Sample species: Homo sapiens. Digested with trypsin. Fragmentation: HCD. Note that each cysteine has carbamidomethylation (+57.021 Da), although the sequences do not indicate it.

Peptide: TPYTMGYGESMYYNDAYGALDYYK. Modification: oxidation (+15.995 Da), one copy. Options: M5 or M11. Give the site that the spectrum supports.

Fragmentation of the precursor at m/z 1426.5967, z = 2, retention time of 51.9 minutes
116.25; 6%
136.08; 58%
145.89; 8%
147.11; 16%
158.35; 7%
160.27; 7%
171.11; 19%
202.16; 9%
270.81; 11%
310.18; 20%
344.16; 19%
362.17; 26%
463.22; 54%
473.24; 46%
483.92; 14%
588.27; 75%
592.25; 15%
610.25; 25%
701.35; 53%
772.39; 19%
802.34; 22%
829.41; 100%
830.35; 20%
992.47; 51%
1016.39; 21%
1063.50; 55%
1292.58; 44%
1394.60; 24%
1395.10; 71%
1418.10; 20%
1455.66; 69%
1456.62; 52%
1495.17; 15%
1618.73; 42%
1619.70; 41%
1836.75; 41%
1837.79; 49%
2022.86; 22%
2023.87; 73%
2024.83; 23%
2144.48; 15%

When tested against b5 at 610.25, b9 at 1016.39 and y17 at 2022.86, the placement at M5 holds and the placement at M11 does not. The site turns out to be M5: TPYTM[Oxidation]GYGESMYYNDAYGALDYYK.

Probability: 99%
Annotation: 136.08 (imm(Y)), 147.11 (y1), 171.11 (a2), 310.18 (y2), 344.16 (b3-H2O), 362.17 (b3), 463.22 (b4), 473.24 (y3), 588.27 (y4), 592.25 (b5-H2O), 610.25 (b5), 701.35 (y5), 772.39 (y6), 829.41 (y7), 830.35 (b7), 992.47 (y8), 1016.39 (b9), 1063.50 (y9), 1292.58 (y11), 1394.60 (precursor-CH4SO 2+), 1395.10 (precursor-CH4SO 2+ isotope), 1418.10 (precursor-NH3 2+), 1455.66 (y12), 1618.73 (y13), 2022.86 (y17)